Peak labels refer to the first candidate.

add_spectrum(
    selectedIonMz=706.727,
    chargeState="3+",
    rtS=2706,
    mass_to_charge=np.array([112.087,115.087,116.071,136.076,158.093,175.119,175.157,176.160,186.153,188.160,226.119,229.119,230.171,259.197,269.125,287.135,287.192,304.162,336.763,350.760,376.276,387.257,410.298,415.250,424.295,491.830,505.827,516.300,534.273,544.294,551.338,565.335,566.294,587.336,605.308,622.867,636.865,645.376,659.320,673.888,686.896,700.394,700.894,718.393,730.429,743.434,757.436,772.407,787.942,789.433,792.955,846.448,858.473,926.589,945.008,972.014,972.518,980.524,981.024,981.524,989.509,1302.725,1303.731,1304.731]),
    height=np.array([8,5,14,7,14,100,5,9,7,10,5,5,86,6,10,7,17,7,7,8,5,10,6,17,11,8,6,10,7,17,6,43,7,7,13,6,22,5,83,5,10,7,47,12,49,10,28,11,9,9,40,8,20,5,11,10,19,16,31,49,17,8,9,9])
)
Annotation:
175.119: y1
230.171: tag ion
659.320: b4
730.429: y10^2+
700.894: b8^2+
565.335: b6^2+
792.955: b10^2+
757.436: b9^2+
636.865: b7^2+
858.473: b11^2+
989.509: y8
415.250: b2
287.192: b1
544.294: b3
158.093: y1-NH3
605.308: y5
718.393: y6
772.407: b5
516.300: a3
387.257: a2
787.942: y11^2+
112.087: immonium R-NH3
846.448: y7
287.135: y2-NH3
304.162: y2
534.273: y4
259.197: a1
229.119: internal DL
673.888: y9^2+
Match: [TMT6plex]-GQEDLK[TMT6plex]E[Methyl]QLAMVER
Reliability: highly likely, 90%
Also possible: -
Share of listed intensity explained: 67% | Bond coverage: 13 of 13 | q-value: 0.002 | Precursor neutral mass: 2117.159 Da

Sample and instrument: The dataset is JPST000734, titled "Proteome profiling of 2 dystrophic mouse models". The sample comes from Mus musculus. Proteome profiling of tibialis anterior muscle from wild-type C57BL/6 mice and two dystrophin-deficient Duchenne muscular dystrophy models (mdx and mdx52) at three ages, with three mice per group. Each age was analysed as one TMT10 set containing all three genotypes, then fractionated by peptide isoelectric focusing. Recorded for this sample: strain: C57BL/6 background; material: tibialis anterior muscle; health: mixed: healthy and Duchenne muscular dystrophy models; time: 16 weeks of age; multiplexed genotypes: wild type, mdx, mdx52 (3 mice each); fraction: IEF fraction 60. The digestion used trypsin. Spectra were recorded on Q Exactive using HCD fragmentation.